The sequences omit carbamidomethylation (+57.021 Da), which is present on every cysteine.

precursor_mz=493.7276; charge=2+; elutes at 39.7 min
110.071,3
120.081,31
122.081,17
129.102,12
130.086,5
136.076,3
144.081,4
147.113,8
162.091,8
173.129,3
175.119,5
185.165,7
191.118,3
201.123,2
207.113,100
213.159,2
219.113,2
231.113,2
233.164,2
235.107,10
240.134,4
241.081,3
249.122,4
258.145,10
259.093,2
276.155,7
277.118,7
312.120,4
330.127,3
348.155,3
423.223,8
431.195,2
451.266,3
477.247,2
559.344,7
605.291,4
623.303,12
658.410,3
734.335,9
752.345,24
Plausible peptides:
* SFEEAFQ[+0.9840]K: 99%
Elemental formula: C45H63N9O16; Calculated mass: 985.4393 Da; Explained intensity: 77%; Backbone bonds with an ion: 5 of 7; Protein: Multifunctional protein CAD (CAD, P27708); Species: Homo sapiens; Neutral mass: 985.441 Da
Peak labels: [(147.11, "y(1)"), (276.16, "y(2)"), (423.22, "y(3)"), (623.30, "y(5)"), (752.35, "y(6)"), (235.11, "b(2)"), (129.10, "y(1)-18"), (130.09, "y(1)-17"), (258.15, "y(2)-18"), (605.29, "y(5)-18"), (734.34, "y(6)-18"), (207.11, "a(2)"), (191.12, "int(AF-28)"), (219.11, "int(AF)"), (241.08, "int(EE-18)"), (249.12, "int(FE-28)"), (259.09, "int(EE)"), (277.12, "int(FE)"), (312.12, "int(EEA-18)"), (330.13, "int(EEA)"), (348.16, "int(EAF)"), (120.08, "imm F")]

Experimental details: The sample was taken from Homo sapiens. Digestion was done with trypsin. The peptide ions were fragmented by HCD.